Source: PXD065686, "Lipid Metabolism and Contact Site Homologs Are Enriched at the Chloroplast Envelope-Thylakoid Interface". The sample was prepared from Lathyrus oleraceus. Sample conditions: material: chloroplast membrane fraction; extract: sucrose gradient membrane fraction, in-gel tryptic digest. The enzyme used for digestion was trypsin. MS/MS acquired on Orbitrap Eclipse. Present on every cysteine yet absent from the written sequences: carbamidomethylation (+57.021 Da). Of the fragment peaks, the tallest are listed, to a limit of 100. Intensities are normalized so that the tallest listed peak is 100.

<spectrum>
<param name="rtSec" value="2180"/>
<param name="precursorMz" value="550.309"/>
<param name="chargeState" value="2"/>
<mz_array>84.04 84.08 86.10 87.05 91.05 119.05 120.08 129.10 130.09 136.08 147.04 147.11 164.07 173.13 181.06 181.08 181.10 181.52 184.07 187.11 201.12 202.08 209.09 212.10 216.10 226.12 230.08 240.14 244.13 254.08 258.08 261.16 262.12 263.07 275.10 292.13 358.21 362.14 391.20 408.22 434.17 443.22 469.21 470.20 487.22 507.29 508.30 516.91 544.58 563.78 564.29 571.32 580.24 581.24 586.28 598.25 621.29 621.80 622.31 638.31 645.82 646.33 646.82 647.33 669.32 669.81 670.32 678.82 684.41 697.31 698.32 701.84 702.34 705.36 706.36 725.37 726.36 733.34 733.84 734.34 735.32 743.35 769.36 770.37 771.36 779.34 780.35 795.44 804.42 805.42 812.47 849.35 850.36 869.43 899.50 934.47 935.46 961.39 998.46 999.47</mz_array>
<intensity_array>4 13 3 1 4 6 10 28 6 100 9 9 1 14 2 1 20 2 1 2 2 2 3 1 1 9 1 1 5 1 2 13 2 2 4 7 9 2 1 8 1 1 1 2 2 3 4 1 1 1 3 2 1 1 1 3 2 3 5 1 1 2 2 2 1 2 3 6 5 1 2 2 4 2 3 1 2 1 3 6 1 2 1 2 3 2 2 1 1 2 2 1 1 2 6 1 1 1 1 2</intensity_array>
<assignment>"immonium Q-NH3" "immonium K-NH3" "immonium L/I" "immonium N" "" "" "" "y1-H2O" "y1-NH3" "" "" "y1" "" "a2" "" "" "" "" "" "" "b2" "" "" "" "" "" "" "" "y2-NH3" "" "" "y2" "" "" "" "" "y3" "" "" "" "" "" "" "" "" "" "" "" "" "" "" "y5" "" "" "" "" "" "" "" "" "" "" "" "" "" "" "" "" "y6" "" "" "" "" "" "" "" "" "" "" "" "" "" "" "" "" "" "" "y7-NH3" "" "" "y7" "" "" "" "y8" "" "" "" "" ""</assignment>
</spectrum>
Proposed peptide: SLSQLNVPNK
Probability: 99%
Competing matches: none found
Mods: none
Molecular formula: C47H82N14O16
Explained intensity: 28%
Bonds covered: 7 of 9
Taxon: Pisum sativum
Observed mass: 1098.603 Da
Residues the ladder does not order: S1-L2, N6-V7